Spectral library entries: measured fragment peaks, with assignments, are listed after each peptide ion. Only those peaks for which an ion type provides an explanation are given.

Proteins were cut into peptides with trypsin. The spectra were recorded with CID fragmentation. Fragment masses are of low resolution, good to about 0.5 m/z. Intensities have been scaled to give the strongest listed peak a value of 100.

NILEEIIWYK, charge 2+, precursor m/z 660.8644
1093.2 ... 100.00 "y8"
496.0 ... 94.19 "y3"
1094.3 ... 79.69 "y8 isotope"
651.7 ... 61.43 "p-H2O²⁺"
825.2 ... 48.32 "b7"
609.1 ... 42.87 "y4"
980.2 ... 35.82 "y7"
712.1 ... 34.62 "b6"
200.0 ... 29.79 "a2"
228.0 ... 26.39 "b2"
497.1 ... 26.27 "y3 isotope"
599.1 ... 24.80 "b5"
341.1 ... 23.73 "b3"
826.1 ... 23.62 "b7 isotope"
722.3 ... 21.13 "y5"
713.1 ... 20.91 "b6 isotope"
Chance of being right: 0.99